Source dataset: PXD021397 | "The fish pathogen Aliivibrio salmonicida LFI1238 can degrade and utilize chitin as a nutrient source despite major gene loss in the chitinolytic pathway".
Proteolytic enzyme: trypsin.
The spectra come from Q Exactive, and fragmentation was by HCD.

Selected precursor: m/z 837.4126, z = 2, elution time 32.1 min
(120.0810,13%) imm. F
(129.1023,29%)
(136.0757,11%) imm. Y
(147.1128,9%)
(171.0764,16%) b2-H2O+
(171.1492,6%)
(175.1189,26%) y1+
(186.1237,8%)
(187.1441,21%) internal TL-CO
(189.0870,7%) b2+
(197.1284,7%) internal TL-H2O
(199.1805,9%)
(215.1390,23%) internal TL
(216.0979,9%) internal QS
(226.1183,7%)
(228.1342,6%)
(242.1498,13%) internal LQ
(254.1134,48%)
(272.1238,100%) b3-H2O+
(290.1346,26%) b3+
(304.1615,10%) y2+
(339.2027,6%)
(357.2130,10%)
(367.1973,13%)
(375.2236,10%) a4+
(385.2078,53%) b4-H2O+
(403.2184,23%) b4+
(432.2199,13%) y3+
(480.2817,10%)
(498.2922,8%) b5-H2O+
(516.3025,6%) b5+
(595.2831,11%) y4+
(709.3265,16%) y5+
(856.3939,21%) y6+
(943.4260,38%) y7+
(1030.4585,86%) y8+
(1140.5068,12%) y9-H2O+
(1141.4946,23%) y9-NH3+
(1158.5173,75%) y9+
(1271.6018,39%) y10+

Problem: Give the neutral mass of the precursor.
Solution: In daltons, 1672.811, from (m/z − 1.00728) × 2.

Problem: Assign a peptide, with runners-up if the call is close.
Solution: STTLLQSSFNYQER
P(correct): 99%